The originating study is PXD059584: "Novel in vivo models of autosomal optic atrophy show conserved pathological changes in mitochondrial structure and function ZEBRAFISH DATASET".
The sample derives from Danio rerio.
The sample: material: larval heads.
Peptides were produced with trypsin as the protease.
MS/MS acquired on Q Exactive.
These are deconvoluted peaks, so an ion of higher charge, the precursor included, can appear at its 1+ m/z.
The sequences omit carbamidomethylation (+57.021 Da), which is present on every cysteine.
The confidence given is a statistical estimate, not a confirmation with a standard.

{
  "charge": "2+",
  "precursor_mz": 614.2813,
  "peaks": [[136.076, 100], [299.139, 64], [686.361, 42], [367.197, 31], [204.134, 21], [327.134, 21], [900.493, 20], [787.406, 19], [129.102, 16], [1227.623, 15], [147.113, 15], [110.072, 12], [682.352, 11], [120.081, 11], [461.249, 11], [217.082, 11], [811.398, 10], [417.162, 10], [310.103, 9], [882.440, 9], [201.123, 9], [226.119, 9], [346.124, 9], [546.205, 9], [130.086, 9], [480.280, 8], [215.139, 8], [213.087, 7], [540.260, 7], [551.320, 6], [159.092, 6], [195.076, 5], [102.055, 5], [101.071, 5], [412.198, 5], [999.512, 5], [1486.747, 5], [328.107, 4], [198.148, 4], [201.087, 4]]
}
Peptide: (+42.01)-STDAEMAIYGK [near certain]
Precursor mass error: -0.7 ppm | Matched intensity: 50% | Backbone bonds with an ion: 8 of 10 | Observed mass: 1226.548 Da | Residues whose order the peaks leave open: S1-D3
Fragment ions:
102.055: a1
129.102: y1-H2O
130.086: y1-NH3
136.076: imm(Y)
147.113: y1
201.087: int. AE
204.134: y2
213.087: b2-H2O
217.082: int. TD
346.124: b3
367.197: y3
417.162: b4
480.280: y4
546.205: b5
551.320: y5
682.352: y6
811.398: y7
882.440: y8